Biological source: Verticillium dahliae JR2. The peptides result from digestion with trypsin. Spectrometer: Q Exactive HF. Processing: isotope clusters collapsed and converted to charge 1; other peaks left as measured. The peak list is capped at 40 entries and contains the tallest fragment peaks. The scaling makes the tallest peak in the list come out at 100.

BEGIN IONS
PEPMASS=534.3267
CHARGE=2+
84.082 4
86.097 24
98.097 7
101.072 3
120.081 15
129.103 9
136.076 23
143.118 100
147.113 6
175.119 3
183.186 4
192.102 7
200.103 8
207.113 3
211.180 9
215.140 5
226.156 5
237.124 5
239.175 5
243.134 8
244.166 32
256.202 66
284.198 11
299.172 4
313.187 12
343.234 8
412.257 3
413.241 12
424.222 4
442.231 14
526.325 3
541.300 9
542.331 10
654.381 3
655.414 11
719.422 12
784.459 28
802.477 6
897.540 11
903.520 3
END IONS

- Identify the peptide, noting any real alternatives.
  [Carbamidomethyl]-LLEIAQVPK
Confidence in the match: 90%

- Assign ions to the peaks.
  147.113  y1 +K
244.166  y2 +P
343.234  y3 +V
542.331  y5 +AQ
655.414  y6 +I
784.459  y7 +E
897.540  y8 +L
284.198  b2 +[Carbamidomethyl]-LL
413.241  b3 +E
526.325  b4 +I
129.103  y1-H2O
226.156  y2-H2O
143.118  a1
256.202  a2
200.103  internal AQ
215.140  internal LE-CO
243.134  internal LE
299.172  internal AQV
313.187  internal IAQ
412.257  internal IAQV
442.231  internal EIAQ
84.082  immonium K-NH3
86.097  immonium L/I
101.072  immonium Q

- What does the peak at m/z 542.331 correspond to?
  m/z 542.331 is y5: the last 5 residues (AQVPK), charge 1+.

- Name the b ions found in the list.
  b2, b3 and b4.

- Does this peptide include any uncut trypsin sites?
  The peptide contains none.

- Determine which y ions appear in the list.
  y1, y2, y3, y5, y6, y7 and y8.